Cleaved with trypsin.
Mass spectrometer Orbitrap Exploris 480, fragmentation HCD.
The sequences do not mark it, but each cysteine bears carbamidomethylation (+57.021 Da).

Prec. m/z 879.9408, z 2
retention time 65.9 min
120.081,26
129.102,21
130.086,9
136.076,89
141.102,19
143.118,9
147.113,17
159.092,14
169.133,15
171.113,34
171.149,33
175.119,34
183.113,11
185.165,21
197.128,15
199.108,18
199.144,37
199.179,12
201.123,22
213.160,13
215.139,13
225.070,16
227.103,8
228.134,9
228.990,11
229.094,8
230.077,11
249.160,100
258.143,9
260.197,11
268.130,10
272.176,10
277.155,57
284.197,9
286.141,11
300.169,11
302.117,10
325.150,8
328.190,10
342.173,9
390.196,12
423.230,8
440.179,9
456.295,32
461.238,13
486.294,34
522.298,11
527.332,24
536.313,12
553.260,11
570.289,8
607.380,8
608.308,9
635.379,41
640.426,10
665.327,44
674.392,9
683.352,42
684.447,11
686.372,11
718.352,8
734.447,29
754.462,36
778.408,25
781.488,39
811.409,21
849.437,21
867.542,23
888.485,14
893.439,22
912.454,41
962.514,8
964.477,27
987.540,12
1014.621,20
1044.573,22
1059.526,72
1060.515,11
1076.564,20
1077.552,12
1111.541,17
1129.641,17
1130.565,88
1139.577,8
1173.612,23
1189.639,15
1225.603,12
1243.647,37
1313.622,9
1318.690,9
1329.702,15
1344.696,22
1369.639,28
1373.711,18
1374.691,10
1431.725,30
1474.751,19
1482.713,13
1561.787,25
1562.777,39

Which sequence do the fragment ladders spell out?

For precursor m/z 879.9408 and charge 2+: neutral mass 1757.867 Da.

The y-ion series, read from the C-terminus, with a start of 19.018 (water plus a proton):
y1 147.113: +128.095 = K
y3 390.196: +243.083 = a mass that would fit D + Q, or E + N, or G + W
y4 461.238: +71.042 = A
y5 608.308: +147.070 = F
y6 665.327: +57.019 = G
y7 778.408: +113.081 = L/I
y8 893.439: +115.031 = D
y9 964.477: +71.038 = A
y10 1111.541: +147.064 = F
y11 1225.603: +114.062 = N
y13 1369.639: +144.036 = a mass that would fit G + S
y14 1482.713: +113.074 = L/I
What is left from the last y ion to MH+: 276.16 = a mass that would fit L/I + Y

That gives [276.16 Da]L[144.036 Da]NFADLGFA[243.083 Da]K; these steps do not settle the rest. Each L may be isoleucine.

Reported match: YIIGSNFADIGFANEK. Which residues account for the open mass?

YI accounts for the 276.16 gap (calc. 276.147).
GS accounts for the 144.036 gap (calc. 144.053).
NE accounts for the 243.083 gap (calc. 243.086).
The peptide's calculated mass is 1757.862 Da.

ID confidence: 99%
What each peak is:
  120.081 imm F
  129.102 y1-H2O
  130.086 y1-NH3
  136.076 imm Y
  147.113 y1
  249.160 a2
  258.143 y2-H2O
  277.155 b2
  284.197 internal-IIG
  286.141 internal-DIG
  390.196 y3
  461.238 y4
  608.308 y5
  665.327 y6
  778.408 y7
  893.439 y8
  964.477 y9
  1111.541 y10
  1225.603 y11
  1369.639 y13
  1482.713 y14